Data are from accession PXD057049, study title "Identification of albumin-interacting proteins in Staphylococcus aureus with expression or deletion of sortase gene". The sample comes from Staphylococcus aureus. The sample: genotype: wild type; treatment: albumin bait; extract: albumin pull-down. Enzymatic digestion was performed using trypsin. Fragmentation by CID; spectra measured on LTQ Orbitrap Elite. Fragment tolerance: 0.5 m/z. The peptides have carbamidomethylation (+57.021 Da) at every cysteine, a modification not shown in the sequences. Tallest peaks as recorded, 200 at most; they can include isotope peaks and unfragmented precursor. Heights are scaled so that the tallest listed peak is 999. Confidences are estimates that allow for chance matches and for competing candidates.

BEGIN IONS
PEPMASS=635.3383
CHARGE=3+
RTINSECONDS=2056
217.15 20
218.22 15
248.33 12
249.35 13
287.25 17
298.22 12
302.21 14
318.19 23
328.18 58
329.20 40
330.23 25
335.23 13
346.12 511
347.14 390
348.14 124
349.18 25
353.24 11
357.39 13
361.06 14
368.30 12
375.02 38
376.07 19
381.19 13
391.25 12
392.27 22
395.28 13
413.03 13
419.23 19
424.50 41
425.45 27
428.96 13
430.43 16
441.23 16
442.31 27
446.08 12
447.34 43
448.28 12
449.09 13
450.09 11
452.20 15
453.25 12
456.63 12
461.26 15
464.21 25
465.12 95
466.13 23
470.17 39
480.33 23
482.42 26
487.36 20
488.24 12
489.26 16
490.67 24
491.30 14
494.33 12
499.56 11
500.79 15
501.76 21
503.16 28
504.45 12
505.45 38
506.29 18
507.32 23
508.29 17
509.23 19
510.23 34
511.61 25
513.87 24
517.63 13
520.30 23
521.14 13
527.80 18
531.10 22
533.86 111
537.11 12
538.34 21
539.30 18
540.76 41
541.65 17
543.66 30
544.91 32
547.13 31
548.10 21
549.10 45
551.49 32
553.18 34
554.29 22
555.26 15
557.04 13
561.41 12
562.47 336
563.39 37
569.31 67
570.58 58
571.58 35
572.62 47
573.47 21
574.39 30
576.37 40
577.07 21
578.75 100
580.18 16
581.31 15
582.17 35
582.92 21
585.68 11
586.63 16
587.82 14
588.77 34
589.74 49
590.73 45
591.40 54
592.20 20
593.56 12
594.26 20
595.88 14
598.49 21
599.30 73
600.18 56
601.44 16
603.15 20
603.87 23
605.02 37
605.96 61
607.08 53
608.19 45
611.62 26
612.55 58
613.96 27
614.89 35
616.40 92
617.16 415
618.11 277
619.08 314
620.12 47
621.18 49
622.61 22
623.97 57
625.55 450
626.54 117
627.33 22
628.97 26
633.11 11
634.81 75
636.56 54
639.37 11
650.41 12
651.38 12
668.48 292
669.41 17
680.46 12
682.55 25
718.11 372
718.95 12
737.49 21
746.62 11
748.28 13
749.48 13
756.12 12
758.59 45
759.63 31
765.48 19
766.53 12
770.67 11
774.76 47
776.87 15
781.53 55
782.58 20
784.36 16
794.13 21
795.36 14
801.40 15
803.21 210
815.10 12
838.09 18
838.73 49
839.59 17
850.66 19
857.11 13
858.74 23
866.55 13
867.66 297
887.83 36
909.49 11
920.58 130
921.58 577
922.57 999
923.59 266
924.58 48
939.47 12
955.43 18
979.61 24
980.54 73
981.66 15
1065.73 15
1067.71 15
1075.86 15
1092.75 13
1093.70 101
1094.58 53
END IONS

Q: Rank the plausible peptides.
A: GIEGLVVIGGDGSYRGAQR (0.99)

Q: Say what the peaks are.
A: 718.11 -> y14²⁺ | 562.47 -> y11²⁺ | 619.08 -> y12²⁺ | 867.66 -> y17²⁺ | 668.48 -> b7 or y13²⁺ | 803.21 -> y16²⁺ | 533.86 -> y10²⁺ | 578.75 -> y17³⁺ | 616.40 -> y18³⁺ | 781.53 -> b8 | 470.17 -> b5 | 782.58 -> b8 13C